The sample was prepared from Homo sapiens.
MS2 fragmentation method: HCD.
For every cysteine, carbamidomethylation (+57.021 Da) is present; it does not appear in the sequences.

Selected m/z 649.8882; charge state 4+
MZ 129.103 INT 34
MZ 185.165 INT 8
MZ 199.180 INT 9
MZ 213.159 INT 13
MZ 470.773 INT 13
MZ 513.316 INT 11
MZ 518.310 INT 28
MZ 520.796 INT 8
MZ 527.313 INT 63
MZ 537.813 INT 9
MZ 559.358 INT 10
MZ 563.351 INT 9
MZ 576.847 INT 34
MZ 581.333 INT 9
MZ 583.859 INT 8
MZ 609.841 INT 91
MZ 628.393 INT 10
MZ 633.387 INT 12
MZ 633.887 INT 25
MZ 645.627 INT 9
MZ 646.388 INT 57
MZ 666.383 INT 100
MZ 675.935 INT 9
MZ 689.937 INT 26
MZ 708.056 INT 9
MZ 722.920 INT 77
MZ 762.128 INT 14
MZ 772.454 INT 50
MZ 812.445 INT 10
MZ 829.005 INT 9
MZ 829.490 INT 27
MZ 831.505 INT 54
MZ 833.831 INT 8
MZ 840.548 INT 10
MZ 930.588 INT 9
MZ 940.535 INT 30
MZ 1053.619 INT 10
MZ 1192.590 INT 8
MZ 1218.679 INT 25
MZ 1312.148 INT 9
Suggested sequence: PSQPRVFKLVLLGSGSVGKSSLALR
Match confidence: near certain, 99%
Not ruled out: none in contention
PTMs: none; Formula: C117H202N34O32; Monoisotopic mass: 2595.5224 Da; Explained intensity: 82%; Protein match: Ras-related protein Rab-17 (RAB17, Q9H0T7); Organism: Homo sapiens; Measured neutral mass: 2595.524 Da; Order not fixed by the main ion series: S2-Q3, P4-F7, G15-S16, G18-K19, S21-R25
What each peak is:
- y14²⁺, 666.383
- y13²⁺, 609.841
- y15²⁺, 722.920
- b9²⁺, 527.313
- y6, 646.388
- y8, 831.505
- y16²⁺, 772.454
- b10²⁺, 576.847
- b8, 940.535
- b9-H2O²⁺, 518.310
- b12²⁺, 689.937
- y13, 1218.679
- y22³⁺, 762.128
- b8²⁺, 470.773
- LV internal, 213.159
- b11²⁺, 633.387
- PRVFK internal, 628.393
- b7, 812.445
- b9, 1053.619
- y5, 559.358
- y17²⁺, 829.005
- precursor-NH3⁴⁺, 645.627
- y12²⁺, 581.333
- y9, 930.588
- y11²⁺, 537.813
- LV-CO internal, 185.165
- y24³⁺, 833.831